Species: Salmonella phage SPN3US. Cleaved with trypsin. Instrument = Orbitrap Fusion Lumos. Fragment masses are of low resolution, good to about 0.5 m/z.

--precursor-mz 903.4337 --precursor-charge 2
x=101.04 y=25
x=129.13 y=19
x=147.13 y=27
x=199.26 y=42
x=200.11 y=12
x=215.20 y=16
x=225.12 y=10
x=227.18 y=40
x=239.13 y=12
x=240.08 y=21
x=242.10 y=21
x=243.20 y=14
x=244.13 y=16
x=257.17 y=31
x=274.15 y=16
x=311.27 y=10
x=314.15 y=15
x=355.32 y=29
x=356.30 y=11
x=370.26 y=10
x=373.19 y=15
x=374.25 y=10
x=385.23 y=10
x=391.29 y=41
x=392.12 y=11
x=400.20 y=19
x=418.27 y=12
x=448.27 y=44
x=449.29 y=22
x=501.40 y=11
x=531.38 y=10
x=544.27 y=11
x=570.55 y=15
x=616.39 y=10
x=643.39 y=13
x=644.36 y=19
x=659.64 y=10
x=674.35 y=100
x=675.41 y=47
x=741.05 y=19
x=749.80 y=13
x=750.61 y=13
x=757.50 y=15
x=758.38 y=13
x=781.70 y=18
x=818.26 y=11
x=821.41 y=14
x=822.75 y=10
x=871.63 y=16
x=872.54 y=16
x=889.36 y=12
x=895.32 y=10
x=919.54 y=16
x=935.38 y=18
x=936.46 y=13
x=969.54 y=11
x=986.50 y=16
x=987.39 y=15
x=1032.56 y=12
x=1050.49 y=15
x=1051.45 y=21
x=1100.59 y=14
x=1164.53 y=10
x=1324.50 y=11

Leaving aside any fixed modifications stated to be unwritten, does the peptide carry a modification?
Yes, the following: carbamidomethylation on C5 and oxidation on M9.

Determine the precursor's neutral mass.
1804.853 Da. Working: subtract the proton mass 1.00728 from the m/z, then multiply by 2.

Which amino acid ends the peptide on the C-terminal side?
Lysine (K)

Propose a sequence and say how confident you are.
ILQQC[+57.0215]LDNM[+15.9949]PEGPFK (confidence 85%); alternatively ILEQC[+57.0215]LNNM[+15.9949]PEGPFK (confidence 15%)
More than one sequence is compatible with the scan.

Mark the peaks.
y(6) = 674.35, y(6) M+1 = 675.41, y(4) = 448.27, a(2) = 199.26, y(3) = 391.29, b(2) = 227.18, b(3) = 355.32, y(1) = 147.13, y(1)-H2O = 129.13, y(8) = 935.38, y(3)-H2O = 373.19, y(9) = 1050.49, y(7) = 821.41, y(8) M+1 = 936.46, b(5) = 643.39, y(3) M+1 = 392.12